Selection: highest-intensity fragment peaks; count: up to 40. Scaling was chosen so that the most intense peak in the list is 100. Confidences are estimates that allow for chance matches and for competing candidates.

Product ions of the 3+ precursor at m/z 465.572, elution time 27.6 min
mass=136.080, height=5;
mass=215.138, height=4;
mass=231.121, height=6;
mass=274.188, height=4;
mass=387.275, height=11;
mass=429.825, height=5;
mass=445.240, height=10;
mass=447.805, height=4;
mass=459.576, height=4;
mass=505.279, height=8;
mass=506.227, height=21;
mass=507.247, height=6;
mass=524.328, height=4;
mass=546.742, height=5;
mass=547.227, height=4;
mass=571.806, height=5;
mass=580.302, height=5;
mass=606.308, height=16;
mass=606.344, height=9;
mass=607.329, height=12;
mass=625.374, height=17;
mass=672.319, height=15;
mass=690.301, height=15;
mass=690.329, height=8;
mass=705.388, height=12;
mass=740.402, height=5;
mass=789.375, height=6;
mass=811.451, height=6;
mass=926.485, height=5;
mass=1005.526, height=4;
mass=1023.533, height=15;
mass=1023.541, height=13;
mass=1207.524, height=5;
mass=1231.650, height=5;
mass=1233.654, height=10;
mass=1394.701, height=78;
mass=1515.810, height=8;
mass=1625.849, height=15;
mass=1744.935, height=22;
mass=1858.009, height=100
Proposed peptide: RFSDPSVTSDRK (probable)
PTMs: none | Intensity explained: 33% | Cleavages seen: 5 of 11 | Organism: Fasciola hepatica
Peak annotations:
445.24 y8++
459.58 p-H2O+++
505.28 y4
506.23 b4
546.74 b10++
672.32 b6-H2O
690.33 b6
705.39 y6
789.38 b7
1394.70 p

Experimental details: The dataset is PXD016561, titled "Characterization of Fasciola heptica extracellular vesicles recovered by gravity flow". Species: Fasciola hepatica. The protease used was trypsin.